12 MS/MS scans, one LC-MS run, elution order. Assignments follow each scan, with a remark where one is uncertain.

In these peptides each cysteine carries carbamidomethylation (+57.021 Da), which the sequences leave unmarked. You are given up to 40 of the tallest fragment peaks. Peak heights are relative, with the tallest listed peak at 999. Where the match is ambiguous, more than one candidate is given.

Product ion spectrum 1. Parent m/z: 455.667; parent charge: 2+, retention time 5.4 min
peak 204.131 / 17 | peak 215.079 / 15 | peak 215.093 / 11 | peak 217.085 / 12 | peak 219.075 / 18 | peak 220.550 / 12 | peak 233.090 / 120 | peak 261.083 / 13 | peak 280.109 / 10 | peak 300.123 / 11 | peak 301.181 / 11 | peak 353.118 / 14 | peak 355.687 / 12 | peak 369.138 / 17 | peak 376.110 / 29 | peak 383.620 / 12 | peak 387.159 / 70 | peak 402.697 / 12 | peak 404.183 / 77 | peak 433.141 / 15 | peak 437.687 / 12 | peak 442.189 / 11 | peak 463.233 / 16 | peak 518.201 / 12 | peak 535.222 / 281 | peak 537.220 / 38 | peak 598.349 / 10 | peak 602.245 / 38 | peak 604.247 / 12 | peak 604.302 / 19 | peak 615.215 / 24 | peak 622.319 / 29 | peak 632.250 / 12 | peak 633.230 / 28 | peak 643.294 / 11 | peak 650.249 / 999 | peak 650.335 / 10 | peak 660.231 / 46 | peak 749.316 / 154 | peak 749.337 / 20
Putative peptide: none found

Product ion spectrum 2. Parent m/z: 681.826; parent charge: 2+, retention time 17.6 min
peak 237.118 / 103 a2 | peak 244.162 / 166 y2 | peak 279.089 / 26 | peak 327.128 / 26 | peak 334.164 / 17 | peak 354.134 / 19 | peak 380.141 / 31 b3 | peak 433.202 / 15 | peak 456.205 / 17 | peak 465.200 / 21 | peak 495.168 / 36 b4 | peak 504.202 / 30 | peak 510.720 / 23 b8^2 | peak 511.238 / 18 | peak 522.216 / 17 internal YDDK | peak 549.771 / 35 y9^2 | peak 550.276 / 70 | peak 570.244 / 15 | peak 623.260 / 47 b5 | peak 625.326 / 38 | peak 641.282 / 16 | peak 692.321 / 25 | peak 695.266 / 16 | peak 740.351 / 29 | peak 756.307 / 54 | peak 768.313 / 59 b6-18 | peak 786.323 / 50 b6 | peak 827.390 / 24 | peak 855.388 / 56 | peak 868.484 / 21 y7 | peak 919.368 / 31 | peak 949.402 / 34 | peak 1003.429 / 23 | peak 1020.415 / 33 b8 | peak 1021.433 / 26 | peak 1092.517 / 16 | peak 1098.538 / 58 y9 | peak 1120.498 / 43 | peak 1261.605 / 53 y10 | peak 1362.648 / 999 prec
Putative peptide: TYDDKYYAVPK
Est. probability: 99%
Alternative assignments: none in contention
Modifications: none
Backbone bonds with an ion: 8 of 10
Order taken from the database: Y7-A8, P10-K11

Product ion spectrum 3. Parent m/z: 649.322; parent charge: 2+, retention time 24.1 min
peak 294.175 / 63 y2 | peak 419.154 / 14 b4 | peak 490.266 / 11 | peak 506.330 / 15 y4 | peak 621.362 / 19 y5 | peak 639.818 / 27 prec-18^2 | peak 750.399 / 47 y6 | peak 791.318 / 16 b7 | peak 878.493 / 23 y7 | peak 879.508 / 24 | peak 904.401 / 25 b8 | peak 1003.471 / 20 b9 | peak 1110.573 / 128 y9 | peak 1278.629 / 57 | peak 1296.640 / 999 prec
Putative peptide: GEMTKEDLVFK at M+1
Est. probability: 99%
Alternative assignments: none in contention
Modifications: none
Backbone bonds with an ion: 7 of 10
Order taken from the database: G1-E2, M3-T4, F10-K11

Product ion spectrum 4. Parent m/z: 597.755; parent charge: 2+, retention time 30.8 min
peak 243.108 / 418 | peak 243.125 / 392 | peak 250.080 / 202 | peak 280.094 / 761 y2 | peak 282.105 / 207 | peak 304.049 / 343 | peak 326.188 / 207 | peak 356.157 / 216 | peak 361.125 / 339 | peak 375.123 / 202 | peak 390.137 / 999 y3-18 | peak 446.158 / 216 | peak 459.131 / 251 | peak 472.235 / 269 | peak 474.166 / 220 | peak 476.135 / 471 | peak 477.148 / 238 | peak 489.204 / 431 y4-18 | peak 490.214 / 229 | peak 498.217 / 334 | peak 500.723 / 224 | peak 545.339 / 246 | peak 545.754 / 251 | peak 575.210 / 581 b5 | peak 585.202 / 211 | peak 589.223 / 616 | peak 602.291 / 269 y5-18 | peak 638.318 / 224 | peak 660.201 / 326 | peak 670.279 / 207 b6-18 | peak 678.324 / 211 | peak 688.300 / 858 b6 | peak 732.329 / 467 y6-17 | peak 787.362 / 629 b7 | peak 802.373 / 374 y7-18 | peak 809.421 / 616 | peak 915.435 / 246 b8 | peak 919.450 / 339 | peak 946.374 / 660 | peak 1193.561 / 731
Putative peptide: VDCAELVQTC
Est. probability: 70%
Alternative assignments: other [30%]

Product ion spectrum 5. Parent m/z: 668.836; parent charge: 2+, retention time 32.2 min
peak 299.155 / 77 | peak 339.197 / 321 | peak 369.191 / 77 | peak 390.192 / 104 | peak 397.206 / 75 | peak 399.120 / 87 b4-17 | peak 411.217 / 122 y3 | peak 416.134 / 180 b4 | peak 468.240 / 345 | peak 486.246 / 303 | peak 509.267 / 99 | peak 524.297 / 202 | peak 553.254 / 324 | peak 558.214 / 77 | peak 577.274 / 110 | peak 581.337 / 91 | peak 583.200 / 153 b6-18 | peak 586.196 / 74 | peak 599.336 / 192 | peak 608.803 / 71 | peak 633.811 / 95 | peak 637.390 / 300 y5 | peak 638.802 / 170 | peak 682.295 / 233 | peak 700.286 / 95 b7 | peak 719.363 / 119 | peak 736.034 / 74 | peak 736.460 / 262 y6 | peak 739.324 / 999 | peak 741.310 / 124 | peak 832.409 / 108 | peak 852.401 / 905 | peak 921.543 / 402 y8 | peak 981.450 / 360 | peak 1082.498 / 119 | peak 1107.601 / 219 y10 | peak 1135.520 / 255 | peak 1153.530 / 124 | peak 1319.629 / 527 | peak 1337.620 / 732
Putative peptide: NDGEGQVILTYK
Est. probability: 80%
Alternative assignments: NDGEGQVLLTYK [10%]

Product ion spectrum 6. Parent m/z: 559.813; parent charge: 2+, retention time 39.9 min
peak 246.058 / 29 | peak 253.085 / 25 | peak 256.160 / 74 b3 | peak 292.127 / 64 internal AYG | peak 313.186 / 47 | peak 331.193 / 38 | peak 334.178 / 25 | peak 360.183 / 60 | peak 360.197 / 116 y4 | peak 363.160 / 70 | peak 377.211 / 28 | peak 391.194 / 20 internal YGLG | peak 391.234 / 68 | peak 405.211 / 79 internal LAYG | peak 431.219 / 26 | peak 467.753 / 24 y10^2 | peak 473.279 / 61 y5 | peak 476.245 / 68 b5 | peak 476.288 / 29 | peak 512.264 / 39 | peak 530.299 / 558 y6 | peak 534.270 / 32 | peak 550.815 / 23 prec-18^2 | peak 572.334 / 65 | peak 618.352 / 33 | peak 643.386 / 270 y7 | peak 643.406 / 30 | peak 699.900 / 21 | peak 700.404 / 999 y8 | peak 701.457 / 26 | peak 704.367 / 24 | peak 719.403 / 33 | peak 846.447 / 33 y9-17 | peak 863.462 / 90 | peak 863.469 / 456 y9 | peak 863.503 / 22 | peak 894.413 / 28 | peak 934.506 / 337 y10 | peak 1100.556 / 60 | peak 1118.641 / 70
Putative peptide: ALAYGLGIGGAR
Est. probability: 99%
Alternative assignments: none in contention
Modifications: none
Backbone bonds with an ion: 7 of 11
Order taken from the database: A1-L2, G9-R12

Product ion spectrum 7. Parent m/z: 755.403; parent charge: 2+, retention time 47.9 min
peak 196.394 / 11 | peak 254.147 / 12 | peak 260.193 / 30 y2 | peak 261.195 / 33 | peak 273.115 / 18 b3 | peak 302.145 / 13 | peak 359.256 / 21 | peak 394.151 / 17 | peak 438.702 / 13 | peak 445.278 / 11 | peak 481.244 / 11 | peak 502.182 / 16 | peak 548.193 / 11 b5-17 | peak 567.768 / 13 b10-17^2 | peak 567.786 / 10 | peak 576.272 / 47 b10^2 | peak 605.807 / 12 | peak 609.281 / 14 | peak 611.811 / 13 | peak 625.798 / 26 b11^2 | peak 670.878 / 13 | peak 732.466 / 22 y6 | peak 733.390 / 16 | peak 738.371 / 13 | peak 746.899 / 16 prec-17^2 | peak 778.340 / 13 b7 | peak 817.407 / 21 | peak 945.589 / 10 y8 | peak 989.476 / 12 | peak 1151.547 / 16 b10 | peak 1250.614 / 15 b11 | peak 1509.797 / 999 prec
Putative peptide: GNTYEGRPIYVLK
Est. probability: 75%
Alternative assignments: other [25%]

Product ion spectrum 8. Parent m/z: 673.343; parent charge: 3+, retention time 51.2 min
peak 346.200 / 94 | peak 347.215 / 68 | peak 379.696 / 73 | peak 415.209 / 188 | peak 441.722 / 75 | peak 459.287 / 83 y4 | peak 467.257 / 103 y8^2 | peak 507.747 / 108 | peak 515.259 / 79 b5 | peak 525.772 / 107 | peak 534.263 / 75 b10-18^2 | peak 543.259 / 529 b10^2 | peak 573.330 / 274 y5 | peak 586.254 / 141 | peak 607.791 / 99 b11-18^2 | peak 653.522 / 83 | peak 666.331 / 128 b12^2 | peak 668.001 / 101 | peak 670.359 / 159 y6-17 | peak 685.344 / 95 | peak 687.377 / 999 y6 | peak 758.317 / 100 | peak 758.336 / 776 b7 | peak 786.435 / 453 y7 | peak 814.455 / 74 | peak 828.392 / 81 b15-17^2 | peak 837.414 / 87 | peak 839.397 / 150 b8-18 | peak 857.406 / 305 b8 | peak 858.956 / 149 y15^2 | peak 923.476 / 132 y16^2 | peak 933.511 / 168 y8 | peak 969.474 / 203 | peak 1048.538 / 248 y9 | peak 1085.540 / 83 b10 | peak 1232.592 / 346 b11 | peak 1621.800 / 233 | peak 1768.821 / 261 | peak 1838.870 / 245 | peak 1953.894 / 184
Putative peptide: ATEGRQDVIDFVNNIQAK
Est. probability: 99%
Alternative assignments: none in contention
Modifications: none
Backbone bonds with an ion: 11 of 17
Order taken from the database: A1-T2, G4-R5, Q6-D7, I15-K18

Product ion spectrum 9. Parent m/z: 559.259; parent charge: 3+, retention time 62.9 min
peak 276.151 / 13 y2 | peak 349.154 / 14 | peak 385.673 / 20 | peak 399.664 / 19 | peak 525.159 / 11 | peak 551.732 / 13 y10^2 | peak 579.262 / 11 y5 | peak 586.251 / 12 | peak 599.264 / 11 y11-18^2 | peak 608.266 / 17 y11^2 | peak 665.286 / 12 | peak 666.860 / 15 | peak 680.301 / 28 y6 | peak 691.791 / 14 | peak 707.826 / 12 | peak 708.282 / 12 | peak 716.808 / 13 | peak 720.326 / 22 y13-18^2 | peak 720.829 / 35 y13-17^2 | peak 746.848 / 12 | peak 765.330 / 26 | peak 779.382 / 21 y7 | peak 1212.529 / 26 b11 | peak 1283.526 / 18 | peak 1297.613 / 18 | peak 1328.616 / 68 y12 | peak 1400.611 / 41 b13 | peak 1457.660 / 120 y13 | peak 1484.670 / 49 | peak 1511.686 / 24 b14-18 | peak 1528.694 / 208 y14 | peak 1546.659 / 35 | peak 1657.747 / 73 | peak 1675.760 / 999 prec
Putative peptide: FAELLGEVVTDSTEK with a calcium ion in place of two protons (+37.947 Da); the site is not settled
Est. probability: 90%
Alternative assignments: none in contention

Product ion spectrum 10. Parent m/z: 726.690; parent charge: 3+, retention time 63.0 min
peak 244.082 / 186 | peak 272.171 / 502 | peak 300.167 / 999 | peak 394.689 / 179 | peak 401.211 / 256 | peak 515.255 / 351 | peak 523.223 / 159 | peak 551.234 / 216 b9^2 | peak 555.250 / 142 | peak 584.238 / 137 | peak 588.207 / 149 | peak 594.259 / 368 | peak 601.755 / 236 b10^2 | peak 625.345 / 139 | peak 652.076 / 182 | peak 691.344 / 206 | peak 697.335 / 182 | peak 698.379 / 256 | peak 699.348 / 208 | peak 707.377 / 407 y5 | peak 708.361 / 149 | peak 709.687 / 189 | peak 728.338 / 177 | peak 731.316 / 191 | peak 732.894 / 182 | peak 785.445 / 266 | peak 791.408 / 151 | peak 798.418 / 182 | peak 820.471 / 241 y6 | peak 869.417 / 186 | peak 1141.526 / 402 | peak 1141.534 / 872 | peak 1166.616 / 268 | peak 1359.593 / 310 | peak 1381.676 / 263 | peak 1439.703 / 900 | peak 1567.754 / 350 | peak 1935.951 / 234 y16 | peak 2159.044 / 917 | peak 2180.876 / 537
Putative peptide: ELNRPSCQ(deam)DTGVLQFWVK
Est. probability: 35%
Alternative assignments: ELN(deam)RPSCQDTGVLQFWVK [30%]; other [35%]

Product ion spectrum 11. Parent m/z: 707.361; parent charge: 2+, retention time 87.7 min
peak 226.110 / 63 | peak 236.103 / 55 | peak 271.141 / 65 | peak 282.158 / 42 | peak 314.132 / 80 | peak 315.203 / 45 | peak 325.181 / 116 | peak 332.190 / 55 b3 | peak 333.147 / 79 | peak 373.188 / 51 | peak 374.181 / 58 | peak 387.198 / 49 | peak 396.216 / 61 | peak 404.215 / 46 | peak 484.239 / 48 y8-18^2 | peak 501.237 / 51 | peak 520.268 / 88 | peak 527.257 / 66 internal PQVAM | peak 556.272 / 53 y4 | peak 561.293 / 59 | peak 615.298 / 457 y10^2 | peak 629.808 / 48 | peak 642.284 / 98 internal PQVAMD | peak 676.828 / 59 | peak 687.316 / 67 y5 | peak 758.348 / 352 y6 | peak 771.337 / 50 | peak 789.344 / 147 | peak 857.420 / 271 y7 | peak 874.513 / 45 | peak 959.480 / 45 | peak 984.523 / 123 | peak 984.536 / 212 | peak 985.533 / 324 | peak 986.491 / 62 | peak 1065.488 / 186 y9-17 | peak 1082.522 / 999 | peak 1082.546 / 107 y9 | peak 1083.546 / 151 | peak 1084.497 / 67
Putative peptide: ALFPQVAMDFFK
Est. probability: 99%
Alternative assignments: none in contention
Modifications: none
Backbone bonds with an ion: 6 of 11
Order taken from the database: A1-L2, P4-Q5, D9-K12

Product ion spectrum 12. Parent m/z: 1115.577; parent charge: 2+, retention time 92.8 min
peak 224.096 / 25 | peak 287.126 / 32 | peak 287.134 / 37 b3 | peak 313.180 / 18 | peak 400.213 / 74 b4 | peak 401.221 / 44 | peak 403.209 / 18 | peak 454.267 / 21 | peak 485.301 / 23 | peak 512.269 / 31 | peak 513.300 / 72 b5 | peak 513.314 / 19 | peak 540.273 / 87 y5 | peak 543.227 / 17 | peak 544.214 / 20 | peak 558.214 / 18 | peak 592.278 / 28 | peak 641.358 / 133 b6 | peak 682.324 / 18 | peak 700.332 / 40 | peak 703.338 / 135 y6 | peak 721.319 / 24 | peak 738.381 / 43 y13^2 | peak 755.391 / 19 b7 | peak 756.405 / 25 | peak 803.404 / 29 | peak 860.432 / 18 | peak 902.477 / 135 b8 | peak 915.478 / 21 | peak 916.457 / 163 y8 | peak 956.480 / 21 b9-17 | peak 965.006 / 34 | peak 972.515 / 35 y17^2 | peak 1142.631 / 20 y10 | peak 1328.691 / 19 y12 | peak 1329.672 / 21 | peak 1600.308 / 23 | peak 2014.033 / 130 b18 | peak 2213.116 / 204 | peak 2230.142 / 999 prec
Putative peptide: SAQILQNFADLINVYHVSPT
Est. probability: 99%
Alternative assignments: none in contention
Modifications: none
Backbone bonds with an ion: 11 of 19
Order taken from the database: S1-Q3, A9-D10, N13-V14, H16-S18, P19-T20

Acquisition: Digest: trypsin.